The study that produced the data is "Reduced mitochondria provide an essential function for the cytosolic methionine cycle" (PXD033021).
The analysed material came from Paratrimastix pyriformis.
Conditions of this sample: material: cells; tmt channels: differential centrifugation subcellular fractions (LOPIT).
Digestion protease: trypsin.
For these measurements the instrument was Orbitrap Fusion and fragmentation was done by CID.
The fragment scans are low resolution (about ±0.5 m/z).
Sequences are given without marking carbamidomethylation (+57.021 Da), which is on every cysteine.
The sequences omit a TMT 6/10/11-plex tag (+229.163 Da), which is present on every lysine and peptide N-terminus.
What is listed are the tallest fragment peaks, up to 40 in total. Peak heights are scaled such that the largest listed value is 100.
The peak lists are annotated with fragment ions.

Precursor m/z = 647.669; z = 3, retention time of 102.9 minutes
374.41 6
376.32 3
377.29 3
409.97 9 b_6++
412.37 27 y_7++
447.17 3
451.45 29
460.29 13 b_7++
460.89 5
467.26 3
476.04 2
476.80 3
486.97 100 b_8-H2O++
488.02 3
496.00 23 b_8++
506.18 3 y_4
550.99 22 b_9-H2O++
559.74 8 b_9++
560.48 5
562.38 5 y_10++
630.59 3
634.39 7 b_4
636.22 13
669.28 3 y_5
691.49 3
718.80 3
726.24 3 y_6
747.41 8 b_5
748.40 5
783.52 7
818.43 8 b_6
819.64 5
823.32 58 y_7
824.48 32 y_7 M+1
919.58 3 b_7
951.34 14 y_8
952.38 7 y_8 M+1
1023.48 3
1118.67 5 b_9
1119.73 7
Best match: SVAFLATAQPGYESDR
Reliability: 99%
Elemental formula: C83[13C]4H134N21[15N]O28
Matched intensity: 75%
Bond coverage: 9 of 15
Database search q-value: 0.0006
Protein: Dipeptidyl-peptidase 4 (PAPYR_119, A0ABQ8UZB7)
Protein positions: 298-313
Measured neutral mass: 1939.985 Da
Order taken from the database: S1-F4, E13-R16